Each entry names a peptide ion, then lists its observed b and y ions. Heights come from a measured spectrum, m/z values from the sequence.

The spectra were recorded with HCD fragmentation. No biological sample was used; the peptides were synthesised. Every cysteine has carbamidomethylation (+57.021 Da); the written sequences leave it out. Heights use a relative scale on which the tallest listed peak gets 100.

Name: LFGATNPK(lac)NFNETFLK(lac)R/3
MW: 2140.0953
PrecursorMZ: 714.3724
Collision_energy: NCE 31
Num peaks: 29
175.119 85 y1
244.663 1 y3 2+
261.160 44 b2
318.181 37 b3
368.721 6 y5 2+
375.235 37 y2
389.218 20 b4
488.319 42 y3
490.264 11 y7 2+
490.266 11 b5
508.264 7 b9 2+
604.309 32 b6
635.388 69 y4
638.820 2 b11 2+
701.362 8 b7
736.435 100 y5
769.404 28 y11 2+
826.426 4 y12 2+
865.478 53 y6
901.478 25 b8
979.521 59 y7
1014.513 3 y16 2+
1015.521 10 b9
1126.589 16 y8
1162.589 3 b10
1240.632 55 y9
1405.675 1 b12
1440.748 2 y10
1537.801 4 y11

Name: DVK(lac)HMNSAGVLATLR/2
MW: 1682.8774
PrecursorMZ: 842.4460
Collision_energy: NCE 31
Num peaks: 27
175.119 100 y1
215.103 7 b2
288.203 5 y2
389.251 8 y3
415.219 33 b3
460.288 15 y4
478.219 2 b8 2+
501.291 1 y10 2+
552.278 34 b4
556.264 98 b10 2+
573.372 13 y5
612.806 5 b11 2+
635.340 26 y12 2+
683.318 18 b5
729.462 25 y7
735.398 9 y13 2+
755.390 2 b14 2+
800.499 14 y8
884.393 1 b7
887.531 23 y9
955.430 3 b8
1001.574 28 y10
1132.614 47 y11
1224.604 3 b11
1269.673 10 y12
1295.641 7 b12
1469.789 2 y13

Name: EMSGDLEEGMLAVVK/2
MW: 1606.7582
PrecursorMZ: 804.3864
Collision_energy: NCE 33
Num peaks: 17
147.113 39 y1
246.181 43 y2
261.090 39 b2
345.250 38 y3
416.287 46 y4
520.171 7 b5
529.371 26 y5
633.255 4 b6
660.411 12 y6
717.433 73 y7
762.297 5 b7
846.475 87 y8
975.518 100 y9
1088.602 53 y10
1203.629 18 y11
1260.650 28 y12
1347.682 68 y13

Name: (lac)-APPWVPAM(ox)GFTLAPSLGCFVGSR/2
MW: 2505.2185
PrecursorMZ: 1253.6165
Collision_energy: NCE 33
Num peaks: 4
175.119 97 y1
241.118 100 b2
338.171 75 b3
623.319 73 b5

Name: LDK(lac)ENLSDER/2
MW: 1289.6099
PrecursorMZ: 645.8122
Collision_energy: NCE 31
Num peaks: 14
175.119 100 y1
229.118 38 b2
304.162 55 y2
393.206 2 b6 2+
419.188 7 y3
506.221 29 y4
531.757 6 y8 2+
589.270 2 y9 2+
619.305 9 y5
733.348 33 y6
862.390 43 y7
1062.506 7 y8
1116.505 2 b9
1177.533 8 y9

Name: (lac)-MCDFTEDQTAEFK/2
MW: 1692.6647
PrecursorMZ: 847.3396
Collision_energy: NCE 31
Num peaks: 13
147.113 92 y1
294.181 100 y2
423.224 40 y3
494.261 57 y4
595.309 68 y5
723.367 35 y6
838.394 44 y7
856.285 1 b6
967.437 67 y8
1068.484 45 y9
1215.553 16 y10
1330.580 12 y11
1547.567 4 b12

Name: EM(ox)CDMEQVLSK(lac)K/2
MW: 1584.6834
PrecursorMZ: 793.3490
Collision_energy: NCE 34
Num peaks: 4
147.113 71 y1
347.229 64 y2
434.261 100 y3
547.345 40 y4

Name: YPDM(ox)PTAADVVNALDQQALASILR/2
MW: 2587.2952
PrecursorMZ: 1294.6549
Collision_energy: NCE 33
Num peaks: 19
175.119 61 y1
261.123 16 b2
288.203 23 y2
376.150 48 b3
488.319 37 y4
523.186 48 b4
559.356 31 y5
743.477 33 y7
792.323 23 b7
999.595 100 y9
1114.621 56 y10
1227.706 46 y11
1298.743 35 y12
1412.786 89 y13
1511.854 84 y14
1610.922 32 y15
1725.949 41 y16
1796.986 44 y17
1868.024 27 y18

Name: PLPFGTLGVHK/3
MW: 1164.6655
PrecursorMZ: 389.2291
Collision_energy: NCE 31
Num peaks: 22
147.113 100 y1
192.124 2 y3 2+
211.144 26 b2
220.634 6 y4 2+
277.176 8 y5 2+
284.172 28 y2
308.197 5 b3
327.700 4 y6 2+
356.211 2 y7 2+
383.240 9 y3
429.745 5 y8 2+
440.262 40 y4
455.265 5 b4
478.272 30 y9 2+
512.287 13 b5
534.814 4 y10 2+
553.346 12 y5
613.334 11 b6
654.393 2 y6
711.415 31 y7
783.440 1 b8
858.483 12 y8

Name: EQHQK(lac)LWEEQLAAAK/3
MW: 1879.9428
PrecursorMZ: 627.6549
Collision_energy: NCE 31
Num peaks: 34
145.097 1 y3 2+
147.113 61 y1
180.616 1 y4 2+
198.087 1 b3 2+
218.150 35 y2
258.108 26 b2
262.117 3 b4 2+
289.187 42 y3
360.224 65 y4
362.175 36 b5 2+
365.708 1 y7 2+
395.167 20 b3
418.717 2 b6 2+
430.230 6 y8 2+
473.308 38 y5
511.756 7 b7 2+
523.226 42 b4
576.278 11 b8 2+
579.811 1 y10 2+
601.367 36 y6
640.799 2 b9 2+
704.828 1 b10 2+
723.342 80 b5
730.409 81 y7
812.428 5 y13 2+
836.426 83 b6
859.452 100 y8
876.457 7 y14 2+
1022.505 9 b7
1045.531 52 y9
1151.548 7 b8
1158.615 1 y10
1280.591 1 b9
1408.649 1 b10